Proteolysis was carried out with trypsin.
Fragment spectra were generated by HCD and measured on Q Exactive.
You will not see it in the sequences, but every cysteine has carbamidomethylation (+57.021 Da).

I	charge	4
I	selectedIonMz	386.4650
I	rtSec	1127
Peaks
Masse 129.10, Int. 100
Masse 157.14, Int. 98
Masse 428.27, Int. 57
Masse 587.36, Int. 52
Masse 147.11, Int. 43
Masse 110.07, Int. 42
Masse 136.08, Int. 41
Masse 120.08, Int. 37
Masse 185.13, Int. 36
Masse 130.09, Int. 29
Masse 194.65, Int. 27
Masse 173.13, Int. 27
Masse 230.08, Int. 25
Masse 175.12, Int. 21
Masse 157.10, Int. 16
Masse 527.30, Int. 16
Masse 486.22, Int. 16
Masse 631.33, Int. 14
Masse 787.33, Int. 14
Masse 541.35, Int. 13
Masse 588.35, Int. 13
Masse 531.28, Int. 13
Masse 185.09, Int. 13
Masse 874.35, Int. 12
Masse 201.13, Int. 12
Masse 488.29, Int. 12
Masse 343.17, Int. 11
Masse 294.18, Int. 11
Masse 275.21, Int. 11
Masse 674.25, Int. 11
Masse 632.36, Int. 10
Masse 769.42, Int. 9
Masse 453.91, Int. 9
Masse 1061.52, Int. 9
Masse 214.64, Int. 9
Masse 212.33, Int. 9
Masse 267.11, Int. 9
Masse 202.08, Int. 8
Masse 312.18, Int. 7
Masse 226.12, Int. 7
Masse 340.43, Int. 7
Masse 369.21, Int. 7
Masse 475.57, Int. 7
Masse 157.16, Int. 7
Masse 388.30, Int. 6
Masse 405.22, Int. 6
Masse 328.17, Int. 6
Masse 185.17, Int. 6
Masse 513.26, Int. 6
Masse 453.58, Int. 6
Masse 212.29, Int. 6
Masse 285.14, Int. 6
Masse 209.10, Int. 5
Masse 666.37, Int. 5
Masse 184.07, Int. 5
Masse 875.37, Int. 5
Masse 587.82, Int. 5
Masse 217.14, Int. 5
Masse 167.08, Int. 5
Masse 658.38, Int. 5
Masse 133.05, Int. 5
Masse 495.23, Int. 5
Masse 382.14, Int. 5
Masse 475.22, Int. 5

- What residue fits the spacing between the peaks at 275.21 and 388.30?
  The separation is 113.09, consistent with leucine or isoleucine (L/I) at residue mass 113.08.

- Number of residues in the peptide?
  A total of 13 residues.

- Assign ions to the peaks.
  y1 +K: 147.11
y2 +K: 275.21
y3 +I: 388.30
y3²⁺: 194.65
y5 +ED: 632.36
y6 +H: 769.42
y8 +YE: 1061.52
y8²⁺: 531.28
y9²⁺ +I: 587.82
y10²⁺ +S: 631.33
y11³⁺ +P: 453.58
y11⁴⁺: 340.43
b2 +LA: 185.13
b4 +PS: 369.21
y1-H2O: 129.10
y1-NH3: 130.09
a2: 157.14
internal HED: 382.14
Imm-H: 110.07
Imm-Y: 136.08

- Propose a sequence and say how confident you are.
  * LAPSIYEHEDIKK (prob. 99%)